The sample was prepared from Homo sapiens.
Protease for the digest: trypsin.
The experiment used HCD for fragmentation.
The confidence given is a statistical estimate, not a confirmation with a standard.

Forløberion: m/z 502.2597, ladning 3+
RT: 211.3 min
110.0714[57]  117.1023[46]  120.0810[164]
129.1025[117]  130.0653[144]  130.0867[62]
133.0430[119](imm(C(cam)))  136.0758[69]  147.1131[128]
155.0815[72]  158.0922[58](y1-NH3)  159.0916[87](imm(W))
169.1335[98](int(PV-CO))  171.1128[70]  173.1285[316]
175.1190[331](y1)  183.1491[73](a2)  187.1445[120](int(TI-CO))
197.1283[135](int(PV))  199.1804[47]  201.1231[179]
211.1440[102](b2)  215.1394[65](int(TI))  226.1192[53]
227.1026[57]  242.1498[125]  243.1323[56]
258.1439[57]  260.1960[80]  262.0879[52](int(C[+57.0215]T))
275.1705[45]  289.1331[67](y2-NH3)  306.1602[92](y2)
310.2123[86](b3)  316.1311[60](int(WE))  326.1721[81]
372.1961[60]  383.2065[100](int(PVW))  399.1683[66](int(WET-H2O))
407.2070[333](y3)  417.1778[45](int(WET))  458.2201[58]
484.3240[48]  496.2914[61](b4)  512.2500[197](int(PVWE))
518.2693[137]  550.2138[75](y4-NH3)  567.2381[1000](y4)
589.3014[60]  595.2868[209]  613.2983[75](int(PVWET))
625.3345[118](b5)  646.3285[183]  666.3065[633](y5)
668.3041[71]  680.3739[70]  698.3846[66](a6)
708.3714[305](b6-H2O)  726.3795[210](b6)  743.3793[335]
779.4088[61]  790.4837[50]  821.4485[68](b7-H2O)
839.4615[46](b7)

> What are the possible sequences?
LPVWETIVC[+57.0215]TMR (0.98)